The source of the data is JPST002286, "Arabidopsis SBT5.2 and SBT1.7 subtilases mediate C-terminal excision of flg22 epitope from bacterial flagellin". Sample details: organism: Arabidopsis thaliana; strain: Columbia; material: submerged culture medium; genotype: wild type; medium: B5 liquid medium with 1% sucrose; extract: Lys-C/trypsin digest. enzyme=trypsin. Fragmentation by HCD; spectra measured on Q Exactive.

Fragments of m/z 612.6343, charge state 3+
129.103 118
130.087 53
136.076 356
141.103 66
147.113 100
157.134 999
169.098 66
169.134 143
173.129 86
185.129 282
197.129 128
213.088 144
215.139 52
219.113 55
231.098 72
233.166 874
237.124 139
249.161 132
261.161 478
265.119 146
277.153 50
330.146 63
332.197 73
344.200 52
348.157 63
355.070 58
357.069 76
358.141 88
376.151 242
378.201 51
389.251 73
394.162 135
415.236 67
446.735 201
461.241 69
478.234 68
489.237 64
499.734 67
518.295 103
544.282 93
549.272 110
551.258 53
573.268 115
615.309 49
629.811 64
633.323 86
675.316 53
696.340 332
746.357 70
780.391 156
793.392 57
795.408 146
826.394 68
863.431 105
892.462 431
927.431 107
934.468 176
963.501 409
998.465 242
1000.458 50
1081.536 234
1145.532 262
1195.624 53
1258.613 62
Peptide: AIETYIFAM[Oxidation]FDENKK (prob. 99%)
Chemical formula: C84H126N18O26S; Calculated mass: 1834.8811 Da; Error: -0.0 ppm; Backbone bonds with an ion: 10 of 14; Precursor neutral mass: 1834.881 Da; Residues the ladder does not order: A1-I2, E3-Y5, N13-K14
Fragment ions: y1-H2O at 129.103, y1-NH3 at 130.087, Imm-Y at 136.076, y1 at 147.113, a2 at 157.134, b2 at 185.129, internal ETY-H2O at 376.151, internal TYI at 378.201, y3 at 389.251, internal ETY at 394.162, y8++ at 499.734, y4 at 518.295, y9++ at 573.268, y5-H2O at 615.309, y10++ at 629.811, y5 at 633.323, y6 at 780.391, y13++ at 826.394, y7-CH4SO at 863.431, y7 at 927.431, y8-CH4SO at 934.468, y8 at 998.465, y9-CH4SO at 1081.536, y9 at 1145.532, y10 at 1258.613
Likely also present: FIAPVFAEMAK, charge 2, m/z 612.33; its peaks: b2 at 261.161, b3 at 332.197, y4 at 478.234, y5 at 549.272, y6 at 696.340, y7 at 795.408, y8 at 892.462, y9 at 963.501